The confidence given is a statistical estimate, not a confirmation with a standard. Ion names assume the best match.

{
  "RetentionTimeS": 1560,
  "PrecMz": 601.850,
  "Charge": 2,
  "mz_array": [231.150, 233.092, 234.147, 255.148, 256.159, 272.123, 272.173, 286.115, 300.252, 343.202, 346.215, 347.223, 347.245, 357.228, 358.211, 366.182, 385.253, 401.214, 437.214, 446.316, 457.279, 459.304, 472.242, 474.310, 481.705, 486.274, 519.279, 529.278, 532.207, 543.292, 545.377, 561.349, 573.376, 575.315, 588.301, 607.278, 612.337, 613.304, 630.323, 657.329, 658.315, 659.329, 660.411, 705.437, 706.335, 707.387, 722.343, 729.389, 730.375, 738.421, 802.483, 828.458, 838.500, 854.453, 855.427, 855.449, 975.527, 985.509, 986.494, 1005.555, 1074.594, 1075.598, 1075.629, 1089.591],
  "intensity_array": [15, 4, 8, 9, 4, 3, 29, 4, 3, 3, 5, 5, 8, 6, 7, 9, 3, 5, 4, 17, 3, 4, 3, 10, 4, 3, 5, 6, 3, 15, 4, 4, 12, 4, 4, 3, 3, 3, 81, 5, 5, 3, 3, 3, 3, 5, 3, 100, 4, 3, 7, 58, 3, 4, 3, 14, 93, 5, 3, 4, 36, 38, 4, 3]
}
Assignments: 272.173 [y2]; 401.214 [y3]; 543.292 [y5]; 630.323 [y6]; 729.389 [y7]; 828.458 [y8]; 975.527 [y9]; 1074.594 [y10]; 474.310 [b4]; 573.376 [b5]; 660.411 [b6]; 802.483 [b8]; 255.148 [y2-17]; 357.228 [b3-18]; 358.211 [b3-17]; 457.279 [b4-17]; 347.245 [a3]; 446.316 [a4]; 272.123 [int. AAE]; 346.215 [int. VFV]; 1075.598 [y10 13C]
Ranking:
1. KVFVVSAAEPR [0.99]
Mods: none
Elemental formula: C55H91N15O15
Intensity explained: 74%
Backbone bonds with an ion: 8 of 10
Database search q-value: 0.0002
Observed mass: 1201.685 Da
Order taken from the database: P10-R11

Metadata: Sample origin: Adineta vaga. Conditions of this sample: material: whole animal soluble protein extract. Peptides were produced with trypsin as the protease. Data acquired on timsTOF Pro.